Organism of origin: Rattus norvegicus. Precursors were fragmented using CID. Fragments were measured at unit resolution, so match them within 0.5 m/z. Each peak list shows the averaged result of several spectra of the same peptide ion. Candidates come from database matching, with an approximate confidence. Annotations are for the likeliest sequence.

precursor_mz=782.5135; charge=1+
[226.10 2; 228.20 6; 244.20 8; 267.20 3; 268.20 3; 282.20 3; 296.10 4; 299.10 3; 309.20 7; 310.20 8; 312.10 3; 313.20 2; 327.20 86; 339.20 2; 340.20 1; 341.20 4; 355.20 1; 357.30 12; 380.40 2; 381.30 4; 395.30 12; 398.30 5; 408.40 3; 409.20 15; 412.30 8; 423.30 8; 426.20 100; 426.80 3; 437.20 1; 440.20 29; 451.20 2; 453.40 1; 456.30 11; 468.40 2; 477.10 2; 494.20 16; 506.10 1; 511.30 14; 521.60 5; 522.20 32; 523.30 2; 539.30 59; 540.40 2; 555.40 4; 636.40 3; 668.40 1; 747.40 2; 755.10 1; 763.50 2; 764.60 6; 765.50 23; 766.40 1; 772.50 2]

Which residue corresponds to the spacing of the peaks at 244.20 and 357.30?
That is a gap of 113.10, so it matches leucine or isoleucine (L/I) (residue mass 113.08).

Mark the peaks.
b4 426.20, b3 327.20, b5 539.30, prec-NH3 765.50, a5 511.30, y3 357.30, y4 456.30, y2 244.20, y5 555.40, b5 M+1 540.40

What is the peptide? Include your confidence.
1. NLVVIPK (confident)

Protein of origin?
Aldo-keto reductase family 1 member B1 (Akr1b1, P07943), residues 257 to 263.

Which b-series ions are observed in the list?
b3, b4 and b5.

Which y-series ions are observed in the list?
y2, y3, y4 and y5.

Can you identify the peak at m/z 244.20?
The ion y2 gives the peak at m/z 244.20; it corresponds to the last 2 residues (PK), charge 1+.